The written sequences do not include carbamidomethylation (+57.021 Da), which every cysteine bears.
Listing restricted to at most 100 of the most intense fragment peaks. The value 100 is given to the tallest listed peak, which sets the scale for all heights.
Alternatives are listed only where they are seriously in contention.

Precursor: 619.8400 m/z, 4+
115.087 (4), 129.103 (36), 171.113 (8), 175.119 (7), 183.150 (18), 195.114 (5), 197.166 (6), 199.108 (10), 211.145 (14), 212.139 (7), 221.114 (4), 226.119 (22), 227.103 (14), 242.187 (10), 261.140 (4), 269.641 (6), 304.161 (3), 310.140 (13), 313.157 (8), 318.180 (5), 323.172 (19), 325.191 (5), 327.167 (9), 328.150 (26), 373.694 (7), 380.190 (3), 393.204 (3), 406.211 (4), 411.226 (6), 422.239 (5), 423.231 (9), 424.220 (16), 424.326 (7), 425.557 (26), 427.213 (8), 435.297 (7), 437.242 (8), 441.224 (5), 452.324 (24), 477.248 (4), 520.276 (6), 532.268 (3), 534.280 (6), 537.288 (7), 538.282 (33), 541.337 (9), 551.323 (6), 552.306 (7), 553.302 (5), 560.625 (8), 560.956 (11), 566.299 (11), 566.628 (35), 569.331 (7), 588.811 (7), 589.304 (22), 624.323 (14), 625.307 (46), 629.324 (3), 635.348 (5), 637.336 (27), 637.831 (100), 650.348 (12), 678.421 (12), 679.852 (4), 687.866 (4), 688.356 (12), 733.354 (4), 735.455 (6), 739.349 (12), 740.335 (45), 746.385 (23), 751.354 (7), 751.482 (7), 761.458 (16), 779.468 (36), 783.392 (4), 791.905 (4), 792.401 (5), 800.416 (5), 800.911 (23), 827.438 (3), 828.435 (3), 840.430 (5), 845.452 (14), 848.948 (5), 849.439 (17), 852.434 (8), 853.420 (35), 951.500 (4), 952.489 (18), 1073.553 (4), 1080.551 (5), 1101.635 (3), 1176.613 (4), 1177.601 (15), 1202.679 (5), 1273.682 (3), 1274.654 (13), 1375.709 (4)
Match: KIPIPETPPQTPPQVLDSPHQ[+0.9840]R, 99%
Chemical formula: C111H178N30O34
Explained intensity: 71%
Bonds covered: 17 of 21
Protein: Connector enhancer of kinase suppressor of ras 1 (CNKSR1, Q969H4)
Precursor neutral mass: 2475.331 Da
Order not shown by the fragments: K1-I2, P3-I4, P5-E6, P9-Q10
Matched peaks:
ion	m/z
internal-TP-CO	171.113
y1	175.119
internal-IP-CO	183.150
internal-PP	195.114
internal-TP	199.108
internal-IP	211.145
y3(2+)	221.114
internal-PQ	226.119
internal-PE	227.103
b2	242.187
y4(2+)	269.641
y2	304.161
internal-PET-H2O	310.140
y5(2+)	313.157
internal-PPQ	323.172
internal-PQV	325.191
internal-PQT	327.167
internal-PET	328.150
y10(3+)	393.204
internal-PPQV	422.239
internal-TPPQ	424.220
a4	424.326
y11(3+)	425.557
y7(2+)	427.213
b4-NH3	435.297
internal-PIPE	437.242
y3	441.224
b4	452.324
y9-NH3(2+)	532.268
y14(3+)	534.280
y4	538.282
b10(2+)	551.323
internal-PQVLD	553.302
y15(3+)	566.628
y10(2+)	589.304
y5	625.307
y11-NH3(2+)	629.324
y11(2+)	637.831
b6	678.421
y12(2+)	688.356
y6	740.335
b7-H2O	761.458
b7	779.468
y14-H2O(2+)	791.905
y14-NH3(2+)	792.401
y14(2+)	800.911
y15-H2O(2+)	840.430
y15(2+)	849.439
y7	853.420
y8	952.489
y9	1080.551
b10	1101.635
y10	1177.601
b11	1202.679
y11	1274.654
y12	1375.709

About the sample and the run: Material from Homo sapiens was analysed. For digestion, trypsin was used. Peptide fragmentation: HCD.